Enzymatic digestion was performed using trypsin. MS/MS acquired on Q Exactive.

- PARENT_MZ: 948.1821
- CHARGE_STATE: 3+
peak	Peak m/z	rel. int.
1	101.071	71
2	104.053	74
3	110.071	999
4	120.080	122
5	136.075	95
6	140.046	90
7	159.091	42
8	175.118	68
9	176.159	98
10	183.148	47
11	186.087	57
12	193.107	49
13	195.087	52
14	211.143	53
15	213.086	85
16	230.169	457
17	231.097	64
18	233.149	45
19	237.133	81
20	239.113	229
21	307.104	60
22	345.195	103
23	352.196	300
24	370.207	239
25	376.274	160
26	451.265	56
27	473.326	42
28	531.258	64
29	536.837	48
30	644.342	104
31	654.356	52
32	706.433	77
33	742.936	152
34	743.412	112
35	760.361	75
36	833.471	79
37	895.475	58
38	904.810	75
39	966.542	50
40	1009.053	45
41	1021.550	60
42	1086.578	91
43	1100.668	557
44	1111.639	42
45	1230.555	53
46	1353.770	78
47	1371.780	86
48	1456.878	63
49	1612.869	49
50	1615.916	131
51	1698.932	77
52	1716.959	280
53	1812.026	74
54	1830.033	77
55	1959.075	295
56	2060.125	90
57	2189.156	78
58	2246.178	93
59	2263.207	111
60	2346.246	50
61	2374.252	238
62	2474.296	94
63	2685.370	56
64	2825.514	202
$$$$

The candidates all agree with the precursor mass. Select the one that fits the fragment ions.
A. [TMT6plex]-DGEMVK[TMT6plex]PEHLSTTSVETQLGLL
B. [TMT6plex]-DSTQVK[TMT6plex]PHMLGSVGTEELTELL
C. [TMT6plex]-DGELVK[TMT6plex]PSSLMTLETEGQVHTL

Answer C: [TMT6plex]-DGELVK[TMT6plex]PSSLMTLETEGQVHTL.

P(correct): 0.99
Fragment matches: imm. Q at 101.07; imm. M at 104.05; imm. H at 110.07; internal GQ at 186.09; internal ET-H2O at 213.09; cleaved tag at 230.17; internal ET at 231.10; y2+ at 233.15; internal VH at 237.13; internal HT at 239.11; b1+ at 345.20; y3-H2O+ at 352.20; y3+ at 370.21; y4-H2O+ at 451.27; b3+ at 531.26; b4+ at 644.34; y6+ at 654.36; b10++ at 742.94; b5+ at 743.41; b15-H2O++ at 1021.55; b16-NH3++ at 1086.58; b6+ at 1100.67; b9-H2O+ at 1353.77; b9+ at 1371.78; b11+ at 1615.92; b12-H2O+ at 1698.93; b12+ at 1716.96; b13-H2O+ at 1812.03; b13+ at 1830.03; b14+ at 1959.08; b15+ at 2060.13; b16+ at 2189.16; b17+ at 2246.18; a18+ at 2346.25; b18+ at 2374.25